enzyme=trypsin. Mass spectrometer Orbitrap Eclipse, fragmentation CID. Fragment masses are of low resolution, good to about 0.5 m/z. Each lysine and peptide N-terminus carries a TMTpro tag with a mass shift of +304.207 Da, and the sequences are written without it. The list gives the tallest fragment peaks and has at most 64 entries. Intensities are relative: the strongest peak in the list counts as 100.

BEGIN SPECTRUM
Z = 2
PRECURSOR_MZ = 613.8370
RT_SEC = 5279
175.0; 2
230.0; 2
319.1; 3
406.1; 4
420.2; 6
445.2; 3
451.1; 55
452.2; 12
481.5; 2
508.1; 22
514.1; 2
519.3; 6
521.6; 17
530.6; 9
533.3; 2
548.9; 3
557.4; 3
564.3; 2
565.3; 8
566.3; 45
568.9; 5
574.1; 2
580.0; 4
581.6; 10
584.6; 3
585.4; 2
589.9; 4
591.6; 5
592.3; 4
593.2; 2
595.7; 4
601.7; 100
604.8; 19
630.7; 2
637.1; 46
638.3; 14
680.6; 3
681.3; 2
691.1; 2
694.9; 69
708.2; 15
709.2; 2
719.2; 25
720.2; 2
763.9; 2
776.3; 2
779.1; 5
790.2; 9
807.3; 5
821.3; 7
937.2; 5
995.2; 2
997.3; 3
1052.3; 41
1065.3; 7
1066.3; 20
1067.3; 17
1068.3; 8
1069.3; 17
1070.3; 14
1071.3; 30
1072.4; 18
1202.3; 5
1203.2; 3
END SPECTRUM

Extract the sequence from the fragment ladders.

The precursor ion at m/z 613.8370 carries charge 2+, so its neutral mass is 1225.659 Da.

y series | from C-terminus | start H2O + H+ (19.018):
y1 175.0: +156.0 = R
y ion 508.1: +333.1 = a gap (could be F + W, or M(+15.99) + W, in either order)
y ion 637.1: +129.0 = E
y ion 708.2: +71.1 = A
y ion 821.3: +113.1 = L/I
End of the y ladder to MH+: 405.4 = T with the terminal +304.21

In the b series, reading runs from the N-terminus and begins at a proton (1.007):
b1 406.1: +405.1 = T with the terminal +304.21
b2 519.3: +113.2 = L/I
b4 719.2: +199.9 = a gap (could be A + E, or C + P, or L/I + S, or T + V, in either order)
b5 790.2: +71.0 = A
b6 937.2: +147.0 = F
b7 1052.3: +115.1 = D
Final b -> MH+ less water: 156.4 = R

The match is the peptide TIAEAFDR. Its calculated mass is 1225.663 Da. Telling L from I takes more than these masses.

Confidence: high
Peak identities:
175.0  y1
508.1  y4
637.1  y5
319.1  y5^2
708.2  y6
821.3  y7
406.1  b1
519.3  b2
719.2  b4
790.2  b5
937.2  b6
1052.3  b7
604.8  precursor-18^2
638.3  y5 13C
709.2  y6 13C
720.2  b4 13C